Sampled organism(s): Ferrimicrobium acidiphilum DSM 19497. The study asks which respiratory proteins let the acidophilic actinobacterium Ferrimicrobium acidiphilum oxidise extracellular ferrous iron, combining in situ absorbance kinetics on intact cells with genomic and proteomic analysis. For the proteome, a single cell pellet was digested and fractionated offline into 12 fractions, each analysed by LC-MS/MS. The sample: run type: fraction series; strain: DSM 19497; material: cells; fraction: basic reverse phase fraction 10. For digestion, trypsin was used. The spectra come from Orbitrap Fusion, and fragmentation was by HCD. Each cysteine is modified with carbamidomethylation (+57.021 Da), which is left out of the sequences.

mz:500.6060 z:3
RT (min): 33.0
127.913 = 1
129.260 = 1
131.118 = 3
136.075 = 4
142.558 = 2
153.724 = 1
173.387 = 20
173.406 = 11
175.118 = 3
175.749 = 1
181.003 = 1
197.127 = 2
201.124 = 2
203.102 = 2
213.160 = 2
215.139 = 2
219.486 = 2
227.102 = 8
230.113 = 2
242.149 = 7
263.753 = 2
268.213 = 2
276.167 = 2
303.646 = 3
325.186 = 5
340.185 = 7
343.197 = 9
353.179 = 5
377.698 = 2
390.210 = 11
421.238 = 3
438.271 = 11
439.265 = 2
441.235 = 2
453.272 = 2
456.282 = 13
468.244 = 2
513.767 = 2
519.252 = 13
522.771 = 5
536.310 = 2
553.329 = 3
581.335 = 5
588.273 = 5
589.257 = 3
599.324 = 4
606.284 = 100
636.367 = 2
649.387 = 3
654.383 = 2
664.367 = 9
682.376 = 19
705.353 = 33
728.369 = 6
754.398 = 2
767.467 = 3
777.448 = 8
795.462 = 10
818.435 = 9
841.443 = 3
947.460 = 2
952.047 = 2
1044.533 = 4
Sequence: LQTLPELVSENTR
Certainty: 0.99
PTMs: none
Formula: C64H110N18O23
Monoisotopic mass: 1498.7991 Da
Precursor error: -2.0 ppm
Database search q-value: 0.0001
Precursor neutral mass: 1498.796 Da
Order taken from the database: L1-Q2
Annotated peaks: 175.118 is y1, 276.167 is y2, 390.210 is y3, 519.252 is y4, 606.284 is y5, 303.646 is y5++, 705.353 is y6, 353.179 is y6++, 818.435 is y7, 1044.533 is y9, 522.771 is y9++, 242.149 is b2, 343.197 is b3, 456.282 is b4, 553.329 is b5, 682.376 is b6, 795.462 is b7, 588.273 is y5-H2O, 589.257 is y5-NH3, 513.767 is y9-H2O++, 325.186 is b3-H2O, 438.271 is b4-H2O, 536.310 is b5-NH3, 664.367 is b6-H2O, 777.448 is b7-H2O, 654.383 is a6, 767.467 is a7, 197.127 is internal TL-H2O, 213.160 is internal LV, 215.139 is internal TL, 227.102 is internal PE, 230.113 is internal QT, 340.185 is internal LPE, 441.235 is internal TLPE, 453.272 is internal LPEL